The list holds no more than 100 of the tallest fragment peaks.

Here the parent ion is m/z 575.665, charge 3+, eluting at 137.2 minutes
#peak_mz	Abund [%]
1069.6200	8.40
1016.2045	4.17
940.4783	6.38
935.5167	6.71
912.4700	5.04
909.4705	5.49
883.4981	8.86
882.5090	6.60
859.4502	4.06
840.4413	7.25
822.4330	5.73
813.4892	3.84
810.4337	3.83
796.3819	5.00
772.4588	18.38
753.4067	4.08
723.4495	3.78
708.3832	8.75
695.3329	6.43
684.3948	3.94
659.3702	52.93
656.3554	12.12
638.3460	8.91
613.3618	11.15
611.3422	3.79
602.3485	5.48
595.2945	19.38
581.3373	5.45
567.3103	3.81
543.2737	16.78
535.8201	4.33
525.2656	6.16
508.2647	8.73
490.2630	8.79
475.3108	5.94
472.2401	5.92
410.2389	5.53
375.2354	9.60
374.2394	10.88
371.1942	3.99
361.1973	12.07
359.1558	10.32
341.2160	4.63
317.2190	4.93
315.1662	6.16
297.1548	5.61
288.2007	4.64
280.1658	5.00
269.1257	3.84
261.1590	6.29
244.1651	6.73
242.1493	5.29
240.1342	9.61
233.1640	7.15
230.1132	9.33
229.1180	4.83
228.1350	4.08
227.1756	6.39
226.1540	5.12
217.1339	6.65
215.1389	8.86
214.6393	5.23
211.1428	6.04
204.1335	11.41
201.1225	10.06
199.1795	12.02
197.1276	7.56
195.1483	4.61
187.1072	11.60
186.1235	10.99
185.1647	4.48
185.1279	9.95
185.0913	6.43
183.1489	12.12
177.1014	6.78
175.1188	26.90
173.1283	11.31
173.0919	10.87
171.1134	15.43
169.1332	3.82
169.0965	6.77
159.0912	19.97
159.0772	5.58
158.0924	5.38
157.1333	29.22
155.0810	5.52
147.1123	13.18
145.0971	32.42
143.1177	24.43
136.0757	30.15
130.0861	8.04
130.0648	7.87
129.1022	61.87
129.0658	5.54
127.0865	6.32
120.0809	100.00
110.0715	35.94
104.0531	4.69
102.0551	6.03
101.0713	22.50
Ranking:
1. AITQELPSLLGS(fo)IGLGK | strong
PTMs: formylation on S12; Elemental formula: C77H133N19O25; Calculated mass: 1723.9720 Da; Explained intensity: 36%; Cleavages seen: 13 of 16; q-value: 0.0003; Protein: Sarcalumenin (Srl, Q7TQ48); Position in protein: 433-449; Organism: Mus musculus
Fragment assignments:
y1 +K: 147.11
y2 +G: 204.13
y3 +L: 317.22
y4 +G: 374.24
y5^2 +I: 244.17
y6 +S(fo): 602.35
y7 +G: 659.37
y8 +L: 772.46
y11 +PSL: 1069.62
b2 +AI: 185.13
b5 +TQE: 543.27
b6 +L: 656.36
b7 +P: 753.41
b8 +S: 840.44
y1-H2O: 129.10
y1-NH3: 130.09
y2-H2O: 186.12
y2-NH3: 187.11
b5-H2O: 525.27
b6-H2O: 638.35
b8-H2O: 822.43
b9-H2O: 935.52
a2: 157.13
int GLG: 228.14
int IGLG: 341.22
int TQE: 359.16
int QEL: 371.19
int ITQE: 472.24
imm Q: 101.07
imm E: 102.06

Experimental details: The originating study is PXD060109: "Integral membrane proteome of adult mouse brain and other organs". The sample was taken from Mus musculus. Peptides were generated by digestion with trypsin.